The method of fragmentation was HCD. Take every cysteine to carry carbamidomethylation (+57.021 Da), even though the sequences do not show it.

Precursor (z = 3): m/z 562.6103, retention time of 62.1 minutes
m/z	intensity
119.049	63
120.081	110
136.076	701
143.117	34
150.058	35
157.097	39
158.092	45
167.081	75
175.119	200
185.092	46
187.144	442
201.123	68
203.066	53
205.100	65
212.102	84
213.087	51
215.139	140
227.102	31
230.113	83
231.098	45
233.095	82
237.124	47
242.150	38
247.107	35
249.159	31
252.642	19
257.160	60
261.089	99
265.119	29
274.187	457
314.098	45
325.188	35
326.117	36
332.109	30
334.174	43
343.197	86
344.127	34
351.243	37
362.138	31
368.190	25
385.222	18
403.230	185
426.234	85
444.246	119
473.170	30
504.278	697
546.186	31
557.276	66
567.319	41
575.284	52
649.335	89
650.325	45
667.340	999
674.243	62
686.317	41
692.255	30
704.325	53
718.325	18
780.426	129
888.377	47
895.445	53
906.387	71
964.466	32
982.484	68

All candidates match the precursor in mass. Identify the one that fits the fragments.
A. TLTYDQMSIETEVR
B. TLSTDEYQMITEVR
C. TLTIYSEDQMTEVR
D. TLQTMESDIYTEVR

D.

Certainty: 90%
Peak assignments: 175.119 = y1+ | 274.187 = y2+ | 403.230 = y3+ | 504.278 = y4+ | 252.642 = y4++ | 667.340 = y5+ | 334.174 = y5++ | 780.426 = y6+ | 895.445 = y7+ | 982.484 = y8+ | 215.139 = b2+ | 343.197 = b3+ | 444.246 = b4+ | 575.284 = b5+ | 704.325 = b6+ | 906.387 = b8+ | 158.092 = y1-NH3+ | 257.160 = y2-NH3+ | 385.222 = y3-H2O+ | 649.335 = y5-H2O+ | 964.466 = y8-H2O+ | 325.188 = b3-H2O+ | 426.234 = b4-H2O+ | 557.276 = b5-H2O+ | 686.317 = b6-H2O+ | 888.377 = b8-H2O+ | 187.144 = a2+ | 203.066 = int(SD) | 205.100 = int(TM-CO) | 212.102 = int(QT-H2O) | 213.087 = int(TE-H2O) | 230.113 = int(QT) | 231.098 = int(TE) | 233.095 = int(TM) | 237.124 = int(YT-CO) | 242.150 = int(LQ) | 247.107 = int(YT-H2O) | 261.089 = int(ME) | 265.119 = int(YT) | 314.098 = int(ESD-H2O) | 332.109 = int(ESD) | 344.127 = int(TME-H2O) | 362.138 = int(TME) | 136.076 = imm(Y)